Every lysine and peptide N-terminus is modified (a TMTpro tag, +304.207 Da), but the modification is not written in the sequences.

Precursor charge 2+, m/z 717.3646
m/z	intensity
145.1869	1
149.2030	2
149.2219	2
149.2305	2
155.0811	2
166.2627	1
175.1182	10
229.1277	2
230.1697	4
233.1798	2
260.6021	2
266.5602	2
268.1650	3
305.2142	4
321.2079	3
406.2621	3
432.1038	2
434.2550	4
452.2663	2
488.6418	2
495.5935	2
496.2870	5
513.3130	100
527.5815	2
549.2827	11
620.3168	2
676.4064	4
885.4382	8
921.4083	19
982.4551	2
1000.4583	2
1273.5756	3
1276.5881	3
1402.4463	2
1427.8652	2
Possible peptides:
1. EN(+0.98)AGEDPGLAR - secure, 99%
Modifications: deamidation on N2 | Formula: C53[13C]7H97N15[15N]2O23 | Calculated mass: 1432.7119 Da | Mass error: +1.9 ppm | Bond coverage: 5 of 10 | Measured neutral mass: 1432.715 Da | Residues the ladder does not order: G4-D6, P7-A10
Fragment matches: int. PG at 155.0811 | y1 at 175.1182 | y2-17 at 229.1277 | int. PGL at 268.1650 | cleaved tag at 305.2142 | a1 at 406.2621 | b1 at 434.2550 | y5-17 at 496.2870 | y5 at 513.3130 | b2 at 549.2827 | b3 at 620.3168 | y9 at 885.4382 | b6 at 921.4083 | y10-18 at 982.4551 | y10 at 1000.4583

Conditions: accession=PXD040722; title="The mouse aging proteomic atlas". The origin of the sample is Mus musculus. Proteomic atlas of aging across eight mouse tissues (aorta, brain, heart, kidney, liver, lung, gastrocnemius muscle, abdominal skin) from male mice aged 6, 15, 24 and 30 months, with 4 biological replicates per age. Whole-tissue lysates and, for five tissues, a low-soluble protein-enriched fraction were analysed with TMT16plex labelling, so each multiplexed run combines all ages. The sample: strain: C57BL/6J; genotype: wild type; mixed in run: ages 6, 15, 24 and 30 months. Digestion was done with trypsin. The experiment used Orbitrap Fusion Lumos as its mass spectrometer.